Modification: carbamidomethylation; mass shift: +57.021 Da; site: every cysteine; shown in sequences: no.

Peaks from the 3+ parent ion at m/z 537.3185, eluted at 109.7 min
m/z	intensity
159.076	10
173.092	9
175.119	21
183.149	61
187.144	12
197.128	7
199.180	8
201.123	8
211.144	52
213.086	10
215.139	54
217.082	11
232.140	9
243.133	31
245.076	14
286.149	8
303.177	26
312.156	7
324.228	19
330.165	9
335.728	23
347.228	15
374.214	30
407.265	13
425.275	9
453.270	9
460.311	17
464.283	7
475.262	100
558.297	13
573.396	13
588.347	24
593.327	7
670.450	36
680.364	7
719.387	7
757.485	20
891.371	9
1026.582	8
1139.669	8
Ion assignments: a2 215.14 | b2 243.13 | internal-PII 324.23 | y6(2+) 335.73 | y3 347.23 | a4 425.28 | b4 453.27 | y4 460.31 | y5 573.40 | y6 670.45 | y7 757.49 | y10-H2O 1026.58 | y11-H2O 1139.67
Likeliest peptide: IEPIIGTESPLLTVK (confidence 0.99)
Modified residues: none
Calculated mass: 1608.9338 Da
Precursor mass error: -0.1 ppm
Share of listed intensity explained: 34%
Bonds covered: 7 of 14
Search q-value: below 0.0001
Precursor neutral mass: 1608.934 Da
Probably mixed in: LTDMSVEDMITAAGR (3+, m/z 537.26): y1 175.12 | y2 232.14 | y3 303.18 | b3 330.17 | y4 374.21 | y5 475.26 | y6 588.35 | y7 719.39 | b8 891.37

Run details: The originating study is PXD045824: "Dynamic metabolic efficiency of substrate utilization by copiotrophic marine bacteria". Species listed for the study: Alteromonas macleodii and Ruegeria pomeroyi DSS-3. Recorded for this sample: strain: DSS-3; material: cells; medium: acetate. Proteolysis was carried out with trypsin. The instrument used was Orbitrap Fusion.